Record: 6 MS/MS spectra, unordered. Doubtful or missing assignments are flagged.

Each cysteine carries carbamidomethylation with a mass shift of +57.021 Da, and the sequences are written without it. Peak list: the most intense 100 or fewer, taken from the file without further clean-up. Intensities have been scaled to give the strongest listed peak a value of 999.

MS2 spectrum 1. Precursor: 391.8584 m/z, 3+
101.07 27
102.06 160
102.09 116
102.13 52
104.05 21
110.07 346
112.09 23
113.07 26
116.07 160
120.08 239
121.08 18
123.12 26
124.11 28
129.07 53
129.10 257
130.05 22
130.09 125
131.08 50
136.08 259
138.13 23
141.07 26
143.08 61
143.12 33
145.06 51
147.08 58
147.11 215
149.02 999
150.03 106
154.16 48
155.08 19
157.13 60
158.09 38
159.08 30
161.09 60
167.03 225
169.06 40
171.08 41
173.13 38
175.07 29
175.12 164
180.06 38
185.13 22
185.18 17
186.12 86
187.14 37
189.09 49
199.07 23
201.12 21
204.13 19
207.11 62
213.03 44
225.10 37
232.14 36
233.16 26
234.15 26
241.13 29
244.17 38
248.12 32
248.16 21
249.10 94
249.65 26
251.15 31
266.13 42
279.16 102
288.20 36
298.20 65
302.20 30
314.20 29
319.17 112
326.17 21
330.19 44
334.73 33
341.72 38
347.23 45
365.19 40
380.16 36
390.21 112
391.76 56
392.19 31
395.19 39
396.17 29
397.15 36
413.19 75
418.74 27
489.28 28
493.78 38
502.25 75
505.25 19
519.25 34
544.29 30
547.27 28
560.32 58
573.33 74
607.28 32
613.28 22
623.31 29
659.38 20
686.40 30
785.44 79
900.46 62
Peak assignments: 110.07 [imm(H)], 120.08 [imm(F)], 175.12 [y1], 102.06 [imm(E)], 390.21 [y4], 319.17 [y3], 249.10 [b2-NH3], 413.19 [b3], 266.13 [b2], 158.09 [y1-NH3], 519.25 [y5], 248.12 [b2-H2O], 396.17 [b3-NH3], 101.07 [a1], 112.09 [imm(R-NH3)], 121.08 [imm(F) M+1]
Peptide call: QHFIEEAGSR 75%; else another sequence or form 25%
Observed mass: 1172.553 Da

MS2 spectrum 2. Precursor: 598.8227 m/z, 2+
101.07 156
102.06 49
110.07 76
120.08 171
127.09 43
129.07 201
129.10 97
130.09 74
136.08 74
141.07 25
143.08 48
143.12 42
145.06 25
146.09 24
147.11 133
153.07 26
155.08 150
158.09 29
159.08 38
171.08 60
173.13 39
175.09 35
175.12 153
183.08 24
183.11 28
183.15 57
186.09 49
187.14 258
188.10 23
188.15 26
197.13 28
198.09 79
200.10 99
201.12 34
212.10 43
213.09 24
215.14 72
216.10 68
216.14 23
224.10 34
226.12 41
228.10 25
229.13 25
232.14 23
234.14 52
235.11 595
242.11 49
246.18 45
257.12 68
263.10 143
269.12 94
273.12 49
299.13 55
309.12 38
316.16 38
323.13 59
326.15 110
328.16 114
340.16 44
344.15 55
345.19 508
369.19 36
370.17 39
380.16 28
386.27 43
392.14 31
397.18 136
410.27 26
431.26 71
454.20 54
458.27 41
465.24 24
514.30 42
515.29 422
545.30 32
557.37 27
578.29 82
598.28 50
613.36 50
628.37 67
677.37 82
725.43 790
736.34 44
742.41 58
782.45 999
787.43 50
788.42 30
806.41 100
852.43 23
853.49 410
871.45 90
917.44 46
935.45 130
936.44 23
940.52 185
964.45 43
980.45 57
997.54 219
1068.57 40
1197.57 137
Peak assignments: nothing assigned
Peptide call: no reliable match
Observed mass: 1195.631 Da

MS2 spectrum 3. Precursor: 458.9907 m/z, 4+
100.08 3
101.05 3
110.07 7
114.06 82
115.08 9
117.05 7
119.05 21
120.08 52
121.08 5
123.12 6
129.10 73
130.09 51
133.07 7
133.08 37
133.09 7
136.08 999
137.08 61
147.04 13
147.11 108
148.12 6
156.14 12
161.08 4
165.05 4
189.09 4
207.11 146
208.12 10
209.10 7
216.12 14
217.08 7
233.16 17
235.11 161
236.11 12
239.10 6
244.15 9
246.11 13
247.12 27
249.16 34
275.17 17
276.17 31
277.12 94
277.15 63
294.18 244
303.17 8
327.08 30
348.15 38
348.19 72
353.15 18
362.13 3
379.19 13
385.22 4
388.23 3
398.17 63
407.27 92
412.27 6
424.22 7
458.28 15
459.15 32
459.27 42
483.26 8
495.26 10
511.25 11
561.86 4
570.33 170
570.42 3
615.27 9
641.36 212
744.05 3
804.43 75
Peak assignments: nothing assigned
Peptide call: not identified
Observed mass: 1831.934 Da

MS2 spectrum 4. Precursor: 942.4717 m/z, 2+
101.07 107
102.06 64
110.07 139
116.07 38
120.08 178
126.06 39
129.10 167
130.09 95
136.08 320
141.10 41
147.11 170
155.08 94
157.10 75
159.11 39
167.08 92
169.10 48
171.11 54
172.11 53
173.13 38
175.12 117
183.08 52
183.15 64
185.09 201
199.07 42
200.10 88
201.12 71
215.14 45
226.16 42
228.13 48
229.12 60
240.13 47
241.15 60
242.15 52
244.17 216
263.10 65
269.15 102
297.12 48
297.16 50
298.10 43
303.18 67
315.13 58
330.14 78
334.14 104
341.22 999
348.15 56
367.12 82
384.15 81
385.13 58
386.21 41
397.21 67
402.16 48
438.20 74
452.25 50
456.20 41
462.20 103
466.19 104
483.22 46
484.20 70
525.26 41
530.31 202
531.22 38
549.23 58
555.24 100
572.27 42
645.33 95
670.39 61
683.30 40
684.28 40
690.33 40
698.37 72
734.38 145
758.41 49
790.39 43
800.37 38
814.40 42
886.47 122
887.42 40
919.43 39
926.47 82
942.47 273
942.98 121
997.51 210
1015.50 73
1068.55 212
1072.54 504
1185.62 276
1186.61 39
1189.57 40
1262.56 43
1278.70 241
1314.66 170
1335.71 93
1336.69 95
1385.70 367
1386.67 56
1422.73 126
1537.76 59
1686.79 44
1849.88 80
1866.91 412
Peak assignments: nothing assigned
Peptide call: none found
Observed mass: 1882.929 Da

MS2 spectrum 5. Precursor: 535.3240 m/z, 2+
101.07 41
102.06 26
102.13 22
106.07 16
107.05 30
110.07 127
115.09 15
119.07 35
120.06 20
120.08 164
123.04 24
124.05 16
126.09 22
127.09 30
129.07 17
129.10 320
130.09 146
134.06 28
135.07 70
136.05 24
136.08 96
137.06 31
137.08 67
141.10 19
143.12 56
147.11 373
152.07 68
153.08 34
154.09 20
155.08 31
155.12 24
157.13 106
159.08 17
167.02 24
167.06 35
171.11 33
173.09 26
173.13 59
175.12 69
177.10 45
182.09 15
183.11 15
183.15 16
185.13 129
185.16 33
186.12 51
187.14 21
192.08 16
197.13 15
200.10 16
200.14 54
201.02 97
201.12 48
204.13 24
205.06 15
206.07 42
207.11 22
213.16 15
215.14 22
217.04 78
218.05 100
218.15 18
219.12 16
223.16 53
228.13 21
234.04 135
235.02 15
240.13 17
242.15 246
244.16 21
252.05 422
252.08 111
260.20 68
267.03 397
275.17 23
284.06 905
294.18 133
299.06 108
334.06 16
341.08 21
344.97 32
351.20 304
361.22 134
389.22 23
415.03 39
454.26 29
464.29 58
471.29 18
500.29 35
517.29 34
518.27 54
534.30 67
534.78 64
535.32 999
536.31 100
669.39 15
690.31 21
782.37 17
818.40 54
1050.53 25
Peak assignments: nothing assigned
Peptide call: no confident match
Observed mass: 1068.633 Da

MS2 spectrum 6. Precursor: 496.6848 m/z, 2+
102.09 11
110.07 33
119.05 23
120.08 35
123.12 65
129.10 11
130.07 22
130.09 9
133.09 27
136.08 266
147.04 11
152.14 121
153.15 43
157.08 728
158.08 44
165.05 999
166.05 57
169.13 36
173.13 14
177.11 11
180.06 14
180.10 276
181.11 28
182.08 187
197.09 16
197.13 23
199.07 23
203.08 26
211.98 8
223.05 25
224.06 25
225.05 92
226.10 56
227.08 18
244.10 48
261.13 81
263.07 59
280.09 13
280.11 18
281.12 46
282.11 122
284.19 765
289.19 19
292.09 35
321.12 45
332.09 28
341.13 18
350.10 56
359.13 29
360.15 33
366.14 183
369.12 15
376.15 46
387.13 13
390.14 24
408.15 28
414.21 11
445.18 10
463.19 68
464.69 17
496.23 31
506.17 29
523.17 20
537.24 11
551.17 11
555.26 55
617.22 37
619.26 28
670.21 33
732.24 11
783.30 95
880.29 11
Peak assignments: nothing assigned
Peptide call: unidentified
Observed mass: 991.355 Da

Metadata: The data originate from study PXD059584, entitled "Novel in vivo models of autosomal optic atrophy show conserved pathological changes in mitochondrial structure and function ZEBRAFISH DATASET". The origin of the sample is Danio rerio. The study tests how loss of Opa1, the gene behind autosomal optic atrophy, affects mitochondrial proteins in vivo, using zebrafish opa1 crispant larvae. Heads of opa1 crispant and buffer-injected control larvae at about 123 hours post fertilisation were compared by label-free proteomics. Digested with trypsin. The instrument was Q Exactive. Fragment m/z values are singly charged equivalents where a charge could be assigned, and as recorded otherwise.